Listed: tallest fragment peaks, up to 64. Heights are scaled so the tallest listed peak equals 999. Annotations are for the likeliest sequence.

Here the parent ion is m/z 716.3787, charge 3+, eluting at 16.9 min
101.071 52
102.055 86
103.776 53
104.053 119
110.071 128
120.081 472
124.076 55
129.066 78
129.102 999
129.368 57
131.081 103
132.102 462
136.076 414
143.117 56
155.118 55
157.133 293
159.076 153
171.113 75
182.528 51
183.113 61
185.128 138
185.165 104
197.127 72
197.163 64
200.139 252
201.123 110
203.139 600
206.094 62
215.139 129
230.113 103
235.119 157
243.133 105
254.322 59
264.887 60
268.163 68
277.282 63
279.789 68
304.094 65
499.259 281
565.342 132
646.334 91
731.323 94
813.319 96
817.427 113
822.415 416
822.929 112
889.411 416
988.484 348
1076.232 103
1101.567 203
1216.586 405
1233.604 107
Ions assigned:
m/z 132.102: y1
m/z 203.139: y2
m/z 499.259: b4
m/z 646.334: b5
m/z 889.411: b7
m/z 988.484: b8
m/z 1101.567: b9
m/z 1216.586: b10
m/z 822.415: b14^2
m/z 185.128: y2-H2O
m/z 143.117: int(GI-CO)
m/z 171.113: int(GI)
m/z 304.094: int(DMG)
m/z 101.071: Q immonium
m/z 104.053: M immonium
m/z 120.081: F immonium
Possible sequences:
1. RNLDFQDVLDKLADMGIAI (prob. 0.99)
Error: +2.3 ppm
Backbone bonds with an ion: 9 of 18
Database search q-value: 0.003
Protein match: RNA-splicing ligase RtcB homolog (Rtcb, Q99LF4)
Residues: 441-459
Taxon: Mus musculus
Precursor neutral mass: 2146.114 Da

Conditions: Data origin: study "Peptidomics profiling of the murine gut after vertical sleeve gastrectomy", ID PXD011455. Organism of origin: Mus musculus. Conditions of this sample: extract: 80% acetonitrile supernatant, HLB solid phase extraction, reduced and alkylated peptides. The peptides went into the measurement without being digested by a protease. The measurements were made on Q Exactive.